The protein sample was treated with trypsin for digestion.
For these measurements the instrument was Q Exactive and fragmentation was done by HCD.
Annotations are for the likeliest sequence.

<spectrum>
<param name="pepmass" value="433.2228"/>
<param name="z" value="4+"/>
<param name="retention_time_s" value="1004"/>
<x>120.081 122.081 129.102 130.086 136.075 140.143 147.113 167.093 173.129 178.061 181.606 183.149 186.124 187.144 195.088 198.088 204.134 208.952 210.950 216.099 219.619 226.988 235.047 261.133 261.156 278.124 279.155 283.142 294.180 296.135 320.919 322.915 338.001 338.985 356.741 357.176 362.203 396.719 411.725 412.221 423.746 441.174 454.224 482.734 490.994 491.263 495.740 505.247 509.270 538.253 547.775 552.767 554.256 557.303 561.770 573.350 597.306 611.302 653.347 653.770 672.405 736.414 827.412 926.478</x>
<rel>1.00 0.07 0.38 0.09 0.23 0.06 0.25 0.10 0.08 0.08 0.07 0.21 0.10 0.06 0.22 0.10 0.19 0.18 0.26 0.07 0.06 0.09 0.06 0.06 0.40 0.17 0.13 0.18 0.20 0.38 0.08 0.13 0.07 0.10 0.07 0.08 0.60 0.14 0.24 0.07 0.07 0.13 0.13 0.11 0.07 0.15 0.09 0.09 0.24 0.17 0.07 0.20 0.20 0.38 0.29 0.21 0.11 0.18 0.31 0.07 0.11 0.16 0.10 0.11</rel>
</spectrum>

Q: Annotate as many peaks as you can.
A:
- 120.08: immonium F
- 129.10: y1-H2O
- 130.09: y1-NH3
- 136.08: immonium Y
- 147.11: y1
- 167.09: int GH-CO
- 181.61: y4++
- 186.12: y2-H2O
- 195.09: int GH
- 198.09: int TN-H2O
- 204.13: y2
- 216.10: int TN
- 261.16: y3
- 278.12: b3-H2O
- 296.14: b3
- 362.20: y4
- 412.22: y8++
- 454.22: b8++
- 491.26: y5-H2O
- 495.74: b9-H2O++
- 509.27: y5
- 552.77: b10-H2O++
- 561.77: b10++
- 611.30: b11++

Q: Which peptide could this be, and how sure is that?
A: TGHPYTIHTNVFTGGK [confident, 99%]

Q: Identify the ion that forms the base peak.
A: m/z 120.081 is labelled immonium F, which refers to the immonium ion of phenylalanine.

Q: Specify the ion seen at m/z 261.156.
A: The ion y3 gives the peak at m/z 261.156; it corresponds to the last 3 residues (GGK), charge 1+.